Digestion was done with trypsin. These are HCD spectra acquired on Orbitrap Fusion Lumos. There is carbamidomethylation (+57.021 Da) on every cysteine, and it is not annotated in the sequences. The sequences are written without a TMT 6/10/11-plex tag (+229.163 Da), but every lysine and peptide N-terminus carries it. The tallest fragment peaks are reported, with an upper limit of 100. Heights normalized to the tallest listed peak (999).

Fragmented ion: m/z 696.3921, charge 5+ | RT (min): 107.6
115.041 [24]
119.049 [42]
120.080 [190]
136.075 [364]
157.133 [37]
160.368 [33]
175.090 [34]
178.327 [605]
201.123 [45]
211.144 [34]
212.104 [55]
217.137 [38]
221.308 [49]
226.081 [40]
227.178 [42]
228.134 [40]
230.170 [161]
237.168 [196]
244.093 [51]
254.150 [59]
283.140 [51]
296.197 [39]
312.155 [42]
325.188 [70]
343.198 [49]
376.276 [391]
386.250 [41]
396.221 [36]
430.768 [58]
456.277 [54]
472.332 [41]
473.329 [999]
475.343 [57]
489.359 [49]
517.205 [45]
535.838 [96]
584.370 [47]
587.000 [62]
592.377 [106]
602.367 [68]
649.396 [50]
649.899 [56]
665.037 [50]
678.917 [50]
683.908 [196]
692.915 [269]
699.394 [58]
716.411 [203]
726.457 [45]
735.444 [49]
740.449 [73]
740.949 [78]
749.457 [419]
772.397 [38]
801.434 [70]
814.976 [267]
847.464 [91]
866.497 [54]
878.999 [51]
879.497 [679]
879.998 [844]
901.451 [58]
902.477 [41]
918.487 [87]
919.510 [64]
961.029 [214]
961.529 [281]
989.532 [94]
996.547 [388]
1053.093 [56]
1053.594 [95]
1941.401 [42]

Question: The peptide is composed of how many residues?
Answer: A total of 27 residues.

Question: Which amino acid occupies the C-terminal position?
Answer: It is lysine (K).

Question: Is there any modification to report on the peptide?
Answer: None.

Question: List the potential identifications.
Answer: SGEKPLLGGSLMEYAILSAIAAMNEPK - 0.99

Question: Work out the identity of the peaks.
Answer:
136.08 → imm(Y)
201.12 → int(SL)
211.14 → int(PL)
226.08 → int(NE-H2O)
227.18 → int(LL)
228.13 → int(LGG)
230.17 → intact tag
237.17 → y2 2+
244.09 → int(NE)
343.20 → int(SAIA)
376.28 → y1
430.77 → b4 2+
473.33 → y2
535.84 → b6 2+
592.38 → b7 2+
602.37 → y3
649.40 → b9 2+
649.90 → b9 2+ 13C
683.91 → b10-H2O 2+
692.92 → b10 2+
699.39 → y4-NH3
716.41 → y4
740.45 → b11-H2O 2+
740.95 → b11-NH3 2+
749.46 → b11 2+
814.98 → b12 2+
847.46 → y5
879.50 → b13 2+
880.00 → b13 2+ 13C
918.49 → y6
961.03 → b14 2+
961.53 → b14 2+ 13C
989.53 → y7
996.55 → b15 2+
1053.09 → b16 2+
1053.59 → b16 2+ 13C

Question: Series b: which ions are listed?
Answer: b4, b6, b7, b9, b10, b11, b12, b13, b14, b15 and b16.

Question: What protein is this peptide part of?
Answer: Heterochromatin protein 1-binding protein 3 (HP1BP3, Q5SSJ5), residues 331 to 357.

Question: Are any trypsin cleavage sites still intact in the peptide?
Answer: No missed cleavages.

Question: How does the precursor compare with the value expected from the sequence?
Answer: The theoretical m/z is 696.3919, which gives an error of +0.3 ppm.